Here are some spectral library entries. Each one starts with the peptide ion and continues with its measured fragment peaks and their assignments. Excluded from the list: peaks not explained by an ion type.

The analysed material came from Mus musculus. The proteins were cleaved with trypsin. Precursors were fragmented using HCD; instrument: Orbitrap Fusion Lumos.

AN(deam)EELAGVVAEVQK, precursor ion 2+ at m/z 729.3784
BEGIN PEAKS
129.101  119 [y(1)-H2O]
130.086  59 [y(1)-NH3]
147.112  89 [y(1)]
187.070  179 [b(2)]
215.138  98 [int(EL-CO)]
217.081  73 [int(N(deam)E-CO)]
225.123  49 [int(EL-H2O)]
228.133  76 [int(VQ)]
243.133  94 [int(EL)]
245.076  198 [int(N(deam)E)]
257.160  94 [y(2)-H2O]
258.144  141 [y(2)-NH3]
259.093  50 [int(EE)]
275.171  113 [y(2)]
288.118  182 [a(3)]
298.102  79 [b(3)-H2O]
300.154  75 [int(VAE)]
316.113  177 [b(3)]
327.203  45 [int(AGVV)]
374.119  276 [int(N(deam)EE)]
374.240  214 [y(3)]
399.220  52 [int(VVAE)]
427.145  122 [b(4)-H2O]
445.156  182 [b(4)]
487.205  117 [int(N(deam)EEL)]
503.279  138 [y(4)]
530.246  215 [a(5)]
558.242  164 [b(5)]
574.321  301 [y(5)]
601.282  51 [a(6)]
629.276  83 [b(6)]
673.389  433 [y(6)]
772.457  121 [y(7)]
811.457  48 [y(8)-H2O]
829.479  995 [y(8)]
900.516  999 [y(9)]
1013.599  307 [y(10)]
1142.638  241 [y(11)]
END PEAKS
Assignment confidence: 98%

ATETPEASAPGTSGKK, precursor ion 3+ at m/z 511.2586
BEGIN PEAKS
129.102  999 [y(1)-H2O]
130.085  146 [y(1)-NH3]
145.097  226 [a(2)]
147.112  326 [y(1)]
155.081  292 [b(2)-H2O]
173.092  233 [b(2)]
284.126  103 [b(3)-H2O]
298.140  185 [int(PEA)]
337.694  307 [y(7)++]
385.173  222 [b(4)-H2O]
403.183  90 [b(4)]
528.279  98 [int(PGTSGK)]
565.296  560 [y(12)++]
577.331  103 [y(6)]
615.825  156 [y(13)++]
671.327  112 [y(14)-H2O++]
674.384  797 [y(7)]
745.424  153 [y(8)]
832.449  232 [y(9)]
903.492  400 [y(10)]
1032.518  112 [y(11)]
1129.578  103 [y(12)]
END PEAKS
Assignment confidence: 99%

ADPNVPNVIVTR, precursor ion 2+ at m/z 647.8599
BEGIN PEAKS
175.118  99 [y(1)]
276.165  24 [y(2)]
311.171  204 [int(PNV)]
375.234  31 [y(3)]
398.166  55 [b(4)]
399.745  31 [y(7)++]
449.281  22 [y(8)++]
469.238  26 [a(5)]
488.320  39 [y(4)]
497.235  101 [b(5)]
554.828  123 [y(10)++]
639.337  23 [precursor-NH3++]
701.433  41 [y(6)]
798.484  999 [y(7)]
897.551  85 [y(8)]
1011.597  53 [y(9)]
END PEAKS
Assignment confidence: 99%